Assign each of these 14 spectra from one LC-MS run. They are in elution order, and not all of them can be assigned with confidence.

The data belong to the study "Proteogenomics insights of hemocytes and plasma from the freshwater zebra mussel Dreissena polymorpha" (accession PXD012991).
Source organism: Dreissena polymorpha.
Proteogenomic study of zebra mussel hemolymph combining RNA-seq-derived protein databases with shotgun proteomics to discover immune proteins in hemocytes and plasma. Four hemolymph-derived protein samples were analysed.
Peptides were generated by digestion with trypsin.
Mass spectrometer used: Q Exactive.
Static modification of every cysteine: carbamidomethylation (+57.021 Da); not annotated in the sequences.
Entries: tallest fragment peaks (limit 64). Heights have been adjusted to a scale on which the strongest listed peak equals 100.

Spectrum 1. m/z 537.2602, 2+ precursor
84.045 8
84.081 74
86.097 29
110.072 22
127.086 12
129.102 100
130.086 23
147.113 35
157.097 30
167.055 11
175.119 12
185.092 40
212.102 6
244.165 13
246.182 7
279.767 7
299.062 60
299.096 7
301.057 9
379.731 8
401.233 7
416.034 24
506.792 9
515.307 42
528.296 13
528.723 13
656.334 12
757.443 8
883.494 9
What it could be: no confident match
Measured neutral mass: 1072.506 Da

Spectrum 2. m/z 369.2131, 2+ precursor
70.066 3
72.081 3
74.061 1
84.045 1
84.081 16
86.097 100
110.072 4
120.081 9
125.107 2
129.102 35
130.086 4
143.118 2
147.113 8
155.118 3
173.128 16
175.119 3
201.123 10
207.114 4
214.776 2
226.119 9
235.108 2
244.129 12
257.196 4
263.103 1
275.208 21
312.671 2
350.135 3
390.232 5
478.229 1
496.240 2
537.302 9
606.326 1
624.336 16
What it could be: {"LSFSGVK": "about even", "LSFVSGK": "less likely"}
The fragments do not clearly separate these candidates.
Measured neutral mass: 736.412 Da
Fragment matches, assuming the first:
imm V: 72.081
imm K-NH3: 84.081
imm L/I: 86.097
imm F: 120.081
y1-H2O: 129.102
y1-NH3: 130.086
y1: 147.113
a2: 173.128
b2: 201.123
int. SF-CO: 207.114
int. SGV-H2O: 226.119
int. SF: 235.108
int. SGV: 244.129
y6(2+): 312.671
y4: 390.232
y5: 537.302
y6-H2O: 606.326
y6: 624.336

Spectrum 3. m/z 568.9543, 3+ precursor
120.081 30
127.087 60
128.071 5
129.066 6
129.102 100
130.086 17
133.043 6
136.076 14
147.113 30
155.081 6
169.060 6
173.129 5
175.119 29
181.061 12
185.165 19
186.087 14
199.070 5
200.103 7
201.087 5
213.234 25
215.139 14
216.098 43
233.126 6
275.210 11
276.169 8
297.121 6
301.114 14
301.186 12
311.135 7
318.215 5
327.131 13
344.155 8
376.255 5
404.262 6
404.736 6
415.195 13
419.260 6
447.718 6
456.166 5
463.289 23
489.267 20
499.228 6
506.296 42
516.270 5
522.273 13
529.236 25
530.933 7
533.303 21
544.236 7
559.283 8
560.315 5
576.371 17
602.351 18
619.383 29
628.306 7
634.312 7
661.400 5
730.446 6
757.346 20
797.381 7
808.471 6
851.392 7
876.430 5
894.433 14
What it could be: unassigned
Measured neutral mass: 1703.841 Da

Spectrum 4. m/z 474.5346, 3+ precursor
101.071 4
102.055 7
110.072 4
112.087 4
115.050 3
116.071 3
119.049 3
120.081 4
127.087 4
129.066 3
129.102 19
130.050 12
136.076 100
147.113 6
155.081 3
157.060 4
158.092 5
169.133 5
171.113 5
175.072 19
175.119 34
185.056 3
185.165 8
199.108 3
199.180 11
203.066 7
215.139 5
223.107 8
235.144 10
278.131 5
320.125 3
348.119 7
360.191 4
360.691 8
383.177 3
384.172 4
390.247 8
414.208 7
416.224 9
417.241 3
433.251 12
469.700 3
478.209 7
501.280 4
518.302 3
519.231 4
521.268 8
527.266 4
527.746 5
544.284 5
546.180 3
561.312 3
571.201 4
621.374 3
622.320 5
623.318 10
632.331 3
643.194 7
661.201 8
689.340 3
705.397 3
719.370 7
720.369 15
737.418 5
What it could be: unknown
Measured neutral mass: 1420.582 Da

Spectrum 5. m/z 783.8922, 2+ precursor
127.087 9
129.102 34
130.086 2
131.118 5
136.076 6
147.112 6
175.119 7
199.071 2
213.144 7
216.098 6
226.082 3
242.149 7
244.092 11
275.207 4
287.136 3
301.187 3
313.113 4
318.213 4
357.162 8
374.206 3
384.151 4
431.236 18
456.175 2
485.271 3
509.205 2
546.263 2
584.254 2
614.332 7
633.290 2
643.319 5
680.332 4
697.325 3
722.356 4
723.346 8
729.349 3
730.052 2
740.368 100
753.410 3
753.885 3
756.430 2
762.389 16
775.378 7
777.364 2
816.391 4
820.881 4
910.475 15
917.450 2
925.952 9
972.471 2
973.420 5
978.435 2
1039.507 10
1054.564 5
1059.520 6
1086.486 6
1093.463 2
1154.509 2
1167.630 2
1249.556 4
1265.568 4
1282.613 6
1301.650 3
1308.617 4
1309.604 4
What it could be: no peptide assigned
Measured neutral mass: 1565.770 Da

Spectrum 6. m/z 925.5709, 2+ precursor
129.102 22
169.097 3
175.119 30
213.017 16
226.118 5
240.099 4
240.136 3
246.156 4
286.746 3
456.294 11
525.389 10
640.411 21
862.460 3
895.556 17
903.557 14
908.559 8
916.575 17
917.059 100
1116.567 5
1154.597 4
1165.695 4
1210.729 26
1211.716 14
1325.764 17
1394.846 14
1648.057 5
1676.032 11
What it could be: not identified
Measured neutral mass: 1849.127 Da

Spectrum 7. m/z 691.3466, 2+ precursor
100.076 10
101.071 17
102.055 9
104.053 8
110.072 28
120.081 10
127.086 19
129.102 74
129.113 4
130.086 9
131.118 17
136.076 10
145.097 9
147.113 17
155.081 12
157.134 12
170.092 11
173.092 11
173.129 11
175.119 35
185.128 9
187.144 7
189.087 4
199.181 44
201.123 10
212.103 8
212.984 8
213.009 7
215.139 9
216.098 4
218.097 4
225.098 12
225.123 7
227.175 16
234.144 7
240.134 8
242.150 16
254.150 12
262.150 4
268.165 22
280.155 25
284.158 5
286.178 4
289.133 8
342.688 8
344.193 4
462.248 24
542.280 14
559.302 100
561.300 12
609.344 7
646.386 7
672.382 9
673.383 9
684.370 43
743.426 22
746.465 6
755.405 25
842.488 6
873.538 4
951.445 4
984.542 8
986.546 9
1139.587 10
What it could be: no peptide assigned
Measured neutral mass: 1380.679 Da

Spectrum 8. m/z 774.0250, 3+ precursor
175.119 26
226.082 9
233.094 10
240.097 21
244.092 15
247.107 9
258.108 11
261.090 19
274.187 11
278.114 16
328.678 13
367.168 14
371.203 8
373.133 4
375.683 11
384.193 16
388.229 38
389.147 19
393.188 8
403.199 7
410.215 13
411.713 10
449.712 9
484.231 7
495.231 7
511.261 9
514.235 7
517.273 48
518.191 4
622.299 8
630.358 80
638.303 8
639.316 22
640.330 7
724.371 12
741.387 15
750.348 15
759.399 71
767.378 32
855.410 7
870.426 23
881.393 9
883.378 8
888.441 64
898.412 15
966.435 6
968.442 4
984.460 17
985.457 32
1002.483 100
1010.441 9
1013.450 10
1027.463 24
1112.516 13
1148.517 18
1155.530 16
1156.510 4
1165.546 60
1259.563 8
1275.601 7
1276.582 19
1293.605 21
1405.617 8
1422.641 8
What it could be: no peptide assigned
Measured neutral mass: 2319.053 Da

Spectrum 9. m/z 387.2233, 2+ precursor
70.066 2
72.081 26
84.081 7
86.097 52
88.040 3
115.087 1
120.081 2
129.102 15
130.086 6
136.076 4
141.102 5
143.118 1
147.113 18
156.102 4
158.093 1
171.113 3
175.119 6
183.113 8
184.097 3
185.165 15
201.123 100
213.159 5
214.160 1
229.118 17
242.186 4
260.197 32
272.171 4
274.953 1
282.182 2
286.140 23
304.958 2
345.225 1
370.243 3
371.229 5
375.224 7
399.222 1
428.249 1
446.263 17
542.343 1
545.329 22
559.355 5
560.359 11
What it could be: unassigned
Measured neutral mass: 772.432 Da

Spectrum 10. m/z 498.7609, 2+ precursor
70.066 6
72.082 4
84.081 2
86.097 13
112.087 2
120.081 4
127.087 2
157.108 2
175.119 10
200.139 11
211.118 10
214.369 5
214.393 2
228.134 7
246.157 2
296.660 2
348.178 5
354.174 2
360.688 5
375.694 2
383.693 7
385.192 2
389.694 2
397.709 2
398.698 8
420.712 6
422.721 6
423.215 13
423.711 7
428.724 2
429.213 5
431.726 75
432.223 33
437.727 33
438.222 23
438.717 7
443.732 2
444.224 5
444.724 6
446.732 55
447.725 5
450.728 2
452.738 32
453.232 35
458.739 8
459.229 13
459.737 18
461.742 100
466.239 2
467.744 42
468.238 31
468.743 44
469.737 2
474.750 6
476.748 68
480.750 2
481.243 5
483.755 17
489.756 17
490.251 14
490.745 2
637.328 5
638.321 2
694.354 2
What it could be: no peptide assigned
Measured neutral mass: 995.507 Da

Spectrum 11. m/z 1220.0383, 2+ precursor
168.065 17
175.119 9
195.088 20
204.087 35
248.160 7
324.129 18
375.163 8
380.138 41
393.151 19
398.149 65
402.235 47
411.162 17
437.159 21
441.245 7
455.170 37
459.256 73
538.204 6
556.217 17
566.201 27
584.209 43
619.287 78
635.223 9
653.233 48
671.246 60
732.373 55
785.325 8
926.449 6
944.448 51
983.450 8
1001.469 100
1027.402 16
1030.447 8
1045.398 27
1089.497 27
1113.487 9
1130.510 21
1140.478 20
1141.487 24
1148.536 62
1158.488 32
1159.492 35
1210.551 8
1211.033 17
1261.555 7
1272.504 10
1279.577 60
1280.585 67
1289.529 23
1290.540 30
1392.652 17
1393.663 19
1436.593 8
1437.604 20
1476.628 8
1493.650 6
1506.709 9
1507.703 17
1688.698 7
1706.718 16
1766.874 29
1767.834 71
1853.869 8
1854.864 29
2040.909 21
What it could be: no reliable match
Measured neutral mass: 2438.062 Da

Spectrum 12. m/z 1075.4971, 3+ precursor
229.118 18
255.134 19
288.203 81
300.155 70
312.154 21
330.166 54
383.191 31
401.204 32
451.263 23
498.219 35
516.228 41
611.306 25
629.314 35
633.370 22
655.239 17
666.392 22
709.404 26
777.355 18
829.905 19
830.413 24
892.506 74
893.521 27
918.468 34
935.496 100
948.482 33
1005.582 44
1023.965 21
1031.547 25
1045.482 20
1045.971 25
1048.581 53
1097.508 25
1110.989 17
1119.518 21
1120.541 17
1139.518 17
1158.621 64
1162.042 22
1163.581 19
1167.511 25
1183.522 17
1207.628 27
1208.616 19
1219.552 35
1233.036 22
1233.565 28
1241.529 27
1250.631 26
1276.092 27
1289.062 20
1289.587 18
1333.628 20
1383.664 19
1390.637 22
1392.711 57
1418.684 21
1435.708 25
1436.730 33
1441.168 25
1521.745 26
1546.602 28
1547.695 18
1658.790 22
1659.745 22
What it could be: unassigned
Measured neutral mass: 3223.469 Da

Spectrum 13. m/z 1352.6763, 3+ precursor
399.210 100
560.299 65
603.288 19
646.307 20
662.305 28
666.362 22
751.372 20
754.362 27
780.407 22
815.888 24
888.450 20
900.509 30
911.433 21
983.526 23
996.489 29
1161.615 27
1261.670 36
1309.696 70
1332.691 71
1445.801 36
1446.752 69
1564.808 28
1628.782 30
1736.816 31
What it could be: unknown
Measured neutral mass: 4055.007 Da

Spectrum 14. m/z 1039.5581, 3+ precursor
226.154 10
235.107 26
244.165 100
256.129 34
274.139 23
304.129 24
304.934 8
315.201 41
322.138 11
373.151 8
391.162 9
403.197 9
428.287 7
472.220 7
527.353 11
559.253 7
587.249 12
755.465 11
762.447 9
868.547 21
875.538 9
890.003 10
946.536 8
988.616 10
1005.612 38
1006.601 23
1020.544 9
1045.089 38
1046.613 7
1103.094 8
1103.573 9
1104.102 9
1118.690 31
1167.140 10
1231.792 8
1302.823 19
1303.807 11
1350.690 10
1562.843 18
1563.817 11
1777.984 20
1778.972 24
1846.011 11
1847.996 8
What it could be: unidentified
Measured neutral mass: 3115.652 Da